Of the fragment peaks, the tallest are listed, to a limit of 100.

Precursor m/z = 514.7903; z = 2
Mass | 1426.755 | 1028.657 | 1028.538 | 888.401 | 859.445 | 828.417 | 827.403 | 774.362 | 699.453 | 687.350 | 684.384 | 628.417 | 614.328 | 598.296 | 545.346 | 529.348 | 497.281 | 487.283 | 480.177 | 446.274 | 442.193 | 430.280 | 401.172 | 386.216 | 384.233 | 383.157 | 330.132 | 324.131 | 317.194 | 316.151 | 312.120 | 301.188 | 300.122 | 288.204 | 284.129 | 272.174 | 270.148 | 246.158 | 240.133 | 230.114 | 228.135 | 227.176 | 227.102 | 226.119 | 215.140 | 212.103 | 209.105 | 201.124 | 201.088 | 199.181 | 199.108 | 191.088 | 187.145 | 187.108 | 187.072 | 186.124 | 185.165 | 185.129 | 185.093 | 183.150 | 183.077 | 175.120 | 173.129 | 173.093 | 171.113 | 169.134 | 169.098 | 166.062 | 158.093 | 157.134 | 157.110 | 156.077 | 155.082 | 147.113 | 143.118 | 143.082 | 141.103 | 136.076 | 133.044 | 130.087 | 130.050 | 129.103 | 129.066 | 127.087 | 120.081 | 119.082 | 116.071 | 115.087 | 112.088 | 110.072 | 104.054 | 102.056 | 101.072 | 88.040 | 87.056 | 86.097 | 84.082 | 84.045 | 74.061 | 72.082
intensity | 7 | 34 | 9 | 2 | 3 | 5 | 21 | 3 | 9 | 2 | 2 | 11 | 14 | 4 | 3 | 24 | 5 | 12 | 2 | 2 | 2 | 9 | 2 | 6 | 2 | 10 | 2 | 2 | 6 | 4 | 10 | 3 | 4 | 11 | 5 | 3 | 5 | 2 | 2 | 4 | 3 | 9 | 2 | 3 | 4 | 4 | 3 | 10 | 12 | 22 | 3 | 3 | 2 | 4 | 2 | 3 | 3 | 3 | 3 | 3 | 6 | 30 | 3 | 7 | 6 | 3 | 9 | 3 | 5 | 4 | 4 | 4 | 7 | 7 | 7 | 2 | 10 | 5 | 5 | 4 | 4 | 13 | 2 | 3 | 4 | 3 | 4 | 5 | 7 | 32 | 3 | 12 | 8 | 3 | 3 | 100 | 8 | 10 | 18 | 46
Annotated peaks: y1 +R at 175.120 | y2 +A at 246.158 | y3 +A at 317.194 | y4 +I at 430.280 | y5 +V at 529.348 | y6 +V at 628.417 | y7 +A at 699.453 | b2 +EA at 201.088 | b3 +E at 330.132 | b4 +A at 401.172 | y1-H2O at 157.110 | y1-NH3 at 158.093 | b2-H2O at 183.077 | b3-H2O at 312.120 | b4-H2O at 383.157 | a1 at 102.056 | a2 at 173.093 | immonium V at 72.082 | immonium E-H2O at 84.045 | immonium L/I at 86.097 | immonium R-NH3 at 112.088
Shortlist:
1. EAEAVVIAAR: firm
Modified residues: none
Elemental formula: C44H77N13O15
Calculated monoisotopic mass: 1027.5662 Da
Share of listed intensity explained: 41%
Bonds covered: 8 of 9
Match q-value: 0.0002
Protein match: DUF3817 domain-containing protein (SRIMR7_12385, A0ABY3YY12)
Protein positions: 96-105
Taxon: Streptomyces rimosus
Measured neutral mass: 1027.566 Da
Residues whose order the peaks leave open: E1-A2

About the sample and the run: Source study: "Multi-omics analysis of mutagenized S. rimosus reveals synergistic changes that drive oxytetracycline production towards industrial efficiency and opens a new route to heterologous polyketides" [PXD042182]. Derived from Streptomyces rimosus subsp. rimosus. Experimental condition: material: cells. The peptides result from digestion with trypsin. MS used: Q Exactive HF. Where isotope peaks gave a fragment's charge, it was converted to its singly charged m/z.